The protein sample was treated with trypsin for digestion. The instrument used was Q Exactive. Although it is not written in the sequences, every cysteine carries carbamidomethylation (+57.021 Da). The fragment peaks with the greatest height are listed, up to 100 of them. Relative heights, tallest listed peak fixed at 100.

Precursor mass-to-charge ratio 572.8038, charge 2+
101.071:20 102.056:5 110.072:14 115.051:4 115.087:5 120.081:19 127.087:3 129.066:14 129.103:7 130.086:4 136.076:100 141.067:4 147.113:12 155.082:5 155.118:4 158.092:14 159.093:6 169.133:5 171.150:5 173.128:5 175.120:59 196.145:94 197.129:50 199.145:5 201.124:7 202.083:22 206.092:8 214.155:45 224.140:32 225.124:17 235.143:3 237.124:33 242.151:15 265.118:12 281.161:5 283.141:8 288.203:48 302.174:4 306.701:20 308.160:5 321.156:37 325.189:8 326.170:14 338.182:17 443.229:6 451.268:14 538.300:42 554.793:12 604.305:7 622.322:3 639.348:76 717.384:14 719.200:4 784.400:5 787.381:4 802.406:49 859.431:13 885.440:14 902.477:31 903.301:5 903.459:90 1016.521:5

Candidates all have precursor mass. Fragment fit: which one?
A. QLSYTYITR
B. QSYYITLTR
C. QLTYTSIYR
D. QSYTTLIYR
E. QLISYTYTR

The answer is C. The b and y ion matches total 4 for A, 2 for B, 8 for C, 4 for D and 4 for E.

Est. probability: 99%
Ions assigned: 136.076 Imm-Y | 903.459 y7 | 639.348 y5 | 175.120 y1 | 802.406 y6 | 214.155 a2 | 538.300 y4 | 321.156 y2-17 | 237.124 internal TY-28 | 224.140 b2-18 | 101.071 a1 | 225.124 b2-17 | 338.182 y2 | 242.151 b2 | 158.092 y1-17 | 885.440 y7-18 | 326.170 b3-17 | 451.268 y3 | 265.118 internal TY | 325.189 b3-18 | 201.124 internal SI | 443.229 y7-18^2+ | 784.400 y6-18 | 173.128 internal SI-28 | 302.174 internal TSI | 622.322 y5-17